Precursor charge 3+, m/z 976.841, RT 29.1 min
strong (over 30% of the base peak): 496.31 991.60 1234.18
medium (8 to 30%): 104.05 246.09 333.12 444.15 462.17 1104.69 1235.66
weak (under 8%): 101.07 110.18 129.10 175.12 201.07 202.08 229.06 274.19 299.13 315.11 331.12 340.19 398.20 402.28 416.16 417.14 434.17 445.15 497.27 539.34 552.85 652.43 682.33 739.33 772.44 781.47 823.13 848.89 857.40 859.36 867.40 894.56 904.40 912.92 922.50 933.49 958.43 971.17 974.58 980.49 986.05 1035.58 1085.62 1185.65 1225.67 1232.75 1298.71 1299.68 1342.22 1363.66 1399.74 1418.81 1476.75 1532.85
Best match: MNSEPSNVVKFYNGEQIPLELHKVR
Reliability: 99%
Runners-up: none
Monoisotopic mass: 2927.4964 Da; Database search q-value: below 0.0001; Organism: Akkermansia muciniphila; Residues whose order the peaks leave open: M1-N2, S6-V8, K10-Y12, G14-E15
Annotation:
| m/z | ion |
|---|---|
| 175.12 | y1 |
| 274.19 | y2 |
| 402.28 | y3 |
| 539.34 | y4 |
| 652.43 | y5 |
| 781.47 | y6 |
| 894.56 | y7 |
| 991.60 | y8 |
| 496.31 | y8^2 |
| 1104.69 | y9 |
| 552.85 | y9^2 |
| 1232.75 | y10 |
| 1418.81 | y12 |
| 1532.85 | y13 |
| 986.05 | y16^2 |
| 1035.58 | y17^2 |
| 1185.65 | y20^2 |
| 1234.18 | y21^2 |
| 1342.22 | y23^2 |
| 246.09 | b2 |
| 333.12 | b3 |
| 462.17 | b4 |
| 859.36 | b8 |
| 958.43 | b9 |
| 848.89 | b15^2 |
| 912.92 | b16^2 |
| 974.58 | y8-17 |
| 1225.67 | y21-17^2 |
| 229.06 | b2-17 |
| 315.11 | b3-18 |
| 444.15 | b4-18 |
| 904.40 | b16-17^2 |
| 434.17 | a4 |
| 971.17 | precursor-17^3 |
| 202.08 | int(NS) |
| 299.13 | int(PSN) |
| 331.12 | int(NSE) |
| 340.19 | int(PLE) |
| 398.20 | int(PSNV) |
| 497.27 | int(PSNVV) |
| 101.07 | immonium Q |
| 104.05 | immonium M |

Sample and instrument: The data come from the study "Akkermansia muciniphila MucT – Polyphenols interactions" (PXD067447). The sample was taken from Akkermansia muciniphila ATCC BAA-835. Conditions of this sample: strain: MucT (ATCC BAA-835); material: cells; medium: basal medium; treatment: vehicle control; time: 21 h. Proteins were digested with trypsin. Note that the data were acquired on Orbitrap Exploris 480 with HCD fragmentation.